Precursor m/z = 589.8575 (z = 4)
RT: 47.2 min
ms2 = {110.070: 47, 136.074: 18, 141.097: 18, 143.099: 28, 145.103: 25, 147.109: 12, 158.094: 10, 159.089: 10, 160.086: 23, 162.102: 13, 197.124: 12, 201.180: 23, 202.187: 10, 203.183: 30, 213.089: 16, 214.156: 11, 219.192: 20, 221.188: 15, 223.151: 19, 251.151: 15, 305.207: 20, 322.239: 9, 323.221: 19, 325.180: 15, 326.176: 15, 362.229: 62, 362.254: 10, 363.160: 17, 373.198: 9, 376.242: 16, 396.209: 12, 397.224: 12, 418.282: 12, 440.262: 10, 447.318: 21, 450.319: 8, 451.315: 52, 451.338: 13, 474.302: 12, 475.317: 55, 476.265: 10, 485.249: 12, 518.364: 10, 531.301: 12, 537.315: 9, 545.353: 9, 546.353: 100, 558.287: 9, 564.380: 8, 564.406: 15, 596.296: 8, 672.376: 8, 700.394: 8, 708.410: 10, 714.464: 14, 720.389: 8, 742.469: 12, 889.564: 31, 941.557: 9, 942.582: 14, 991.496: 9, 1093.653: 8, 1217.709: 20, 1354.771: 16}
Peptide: (itraq8)-GLAPVQAYLHIPDIIK(itraq8)
Posterior probability: 0.99
PTMs: an iTRAQ 8-plex tag on the N-terminus and an iTRAQ 8-plex tag on K16
Matched intensity: 42%
Cleavages seen: 10 of 15
Precursor neutral mass: 2355.401 Da
Residues the ladder does not order: P4-V5, Q6-A7, Y8-L9, P12-I14
Fragment matches: 546.353: b3; 362.229: b1; 475.317: b2; 451.315: y1; 110.070: imm. H; 889.564: y5; 447.318: a2; 1217.709: b9; 136.074: imm. Y; 1354.771: b10; 564.406: y2; 742.469: b5; 485.249: int. AYLH; 518.364: a3; 941.557: b7

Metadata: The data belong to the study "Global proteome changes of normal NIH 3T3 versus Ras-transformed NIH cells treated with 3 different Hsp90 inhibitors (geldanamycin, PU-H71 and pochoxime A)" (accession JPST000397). The sample derives from Mus musculus. Recorded for this sample: material: cultured fibroblast cells; time: 24 h treatment; medium: DMEM with 10% fetal bovine serum; mixed in run: normal NIH-3T3 and Ras-transformed NIH-3T3 cells treated with vehicle (DMSO), geldanamycin, PU-H71 or pochoxime A. Digestion enzyme: trypsin. The instrument in this experiment was TripleTOF 5600.